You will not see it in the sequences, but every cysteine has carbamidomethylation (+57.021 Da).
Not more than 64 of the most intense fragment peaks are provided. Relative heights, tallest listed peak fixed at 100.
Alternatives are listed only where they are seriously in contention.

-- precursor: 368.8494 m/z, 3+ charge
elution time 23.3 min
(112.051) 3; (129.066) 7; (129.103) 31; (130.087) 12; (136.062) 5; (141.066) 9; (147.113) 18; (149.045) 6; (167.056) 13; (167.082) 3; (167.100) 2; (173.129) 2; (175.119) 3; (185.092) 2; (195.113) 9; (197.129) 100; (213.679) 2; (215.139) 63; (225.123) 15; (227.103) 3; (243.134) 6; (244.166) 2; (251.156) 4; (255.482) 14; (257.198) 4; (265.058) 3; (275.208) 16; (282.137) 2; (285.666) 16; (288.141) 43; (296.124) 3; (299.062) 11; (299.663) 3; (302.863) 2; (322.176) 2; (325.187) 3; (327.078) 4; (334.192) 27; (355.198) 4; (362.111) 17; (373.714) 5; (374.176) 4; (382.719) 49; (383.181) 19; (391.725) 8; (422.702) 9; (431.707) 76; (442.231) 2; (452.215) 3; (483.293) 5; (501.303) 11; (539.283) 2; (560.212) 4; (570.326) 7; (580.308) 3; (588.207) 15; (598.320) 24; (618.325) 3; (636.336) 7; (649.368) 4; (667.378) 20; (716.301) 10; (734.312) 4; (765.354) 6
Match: ELPPS[+79.9663]PEKK
Assignment confidence: 99%
Close rivals: none found
Calculated monoisotopic mass: 1103.5264 Da
Precursor error: -0.0 ppm
Bond coverage: 5 of 8
Neutral mass: 1103.526 Da
Order not fixed by the main ion series: E1-L2, P4-S5, P6-E7
Labelled peaks:
129.103  y1-18
130.087  y1-17
147.113  y1
195.113  internal-PP
215.139  a2
225.123  b2-18
227.103  internal-PE
243.134  b2
251.156  y4^2
257.198  y2-18
265.058  internal-PS[+79.9663]
275.208  y2
285.666  y5-98^2
288.141  y7^3
322.176  b3-18
334.192  y6-98^2
355.198  internal-PEK
362.111  internal-PPS[+79.9663]
374.176  y6-18^2
382.719  y7-98^2
383.181  y6^2
422.702  y7-18^2
431.707  y7^2
483.293  y4-18
501.303  y4
570.326  y5-98
588.207  internal-PPS[+79.9663]PE
667.378  y6-98
716.301  internal-PPS[+79.9663]PEK
765.354  y6

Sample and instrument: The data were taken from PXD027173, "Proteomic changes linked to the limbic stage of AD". This sample is of Homo sapiens origin. Conditions of this sample: material: brain tissue, entorhinal cortex; clinical group: Alzheimer's disease (Braak stage III-IV); extract: Fe(III)-IMAC phosphopeptide enrichment. Protease for the digest: trypsin. Run on Q Exactive HF, fragmented with HCD.